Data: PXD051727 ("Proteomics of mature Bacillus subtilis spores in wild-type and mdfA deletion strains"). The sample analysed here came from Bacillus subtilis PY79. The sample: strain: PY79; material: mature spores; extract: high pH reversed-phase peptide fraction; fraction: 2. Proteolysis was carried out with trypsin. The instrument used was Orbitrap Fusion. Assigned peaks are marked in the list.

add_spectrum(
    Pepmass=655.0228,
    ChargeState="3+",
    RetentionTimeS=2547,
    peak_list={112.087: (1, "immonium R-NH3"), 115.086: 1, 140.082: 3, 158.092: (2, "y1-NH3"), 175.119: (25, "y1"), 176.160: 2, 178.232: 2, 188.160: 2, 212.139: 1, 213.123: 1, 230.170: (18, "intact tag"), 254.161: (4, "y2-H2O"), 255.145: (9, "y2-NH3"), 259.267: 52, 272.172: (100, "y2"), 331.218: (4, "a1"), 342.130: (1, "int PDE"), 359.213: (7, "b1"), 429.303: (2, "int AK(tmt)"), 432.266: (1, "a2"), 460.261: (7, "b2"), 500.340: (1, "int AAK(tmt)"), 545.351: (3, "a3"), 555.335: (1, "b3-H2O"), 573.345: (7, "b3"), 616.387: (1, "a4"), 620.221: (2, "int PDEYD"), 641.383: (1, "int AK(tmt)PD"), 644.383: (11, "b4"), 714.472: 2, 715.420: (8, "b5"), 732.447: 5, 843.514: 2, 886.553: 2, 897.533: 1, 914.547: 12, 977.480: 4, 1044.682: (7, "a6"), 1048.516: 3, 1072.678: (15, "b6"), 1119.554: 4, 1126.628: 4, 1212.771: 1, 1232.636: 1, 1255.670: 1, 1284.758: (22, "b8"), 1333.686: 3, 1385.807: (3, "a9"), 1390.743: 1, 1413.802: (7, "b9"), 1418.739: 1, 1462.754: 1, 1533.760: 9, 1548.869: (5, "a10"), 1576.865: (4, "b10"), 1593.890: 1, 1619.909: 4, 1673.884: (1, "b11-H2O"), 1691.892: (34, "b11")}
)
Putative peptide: (tmt)-ETLAAK(tmt)PDEYDPR
Estimated probability: 0.99
Formula: C81[13C]8H141N19[15N]2O28
Matched intensity: 71%
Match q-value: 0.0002
Protein match: Probable fructose-bisphosphate aldolase (fbaA, P13243)
Location: 246-258
Observed mass: 1962.047 Da
Order not fixed by the main ion series: P7-D8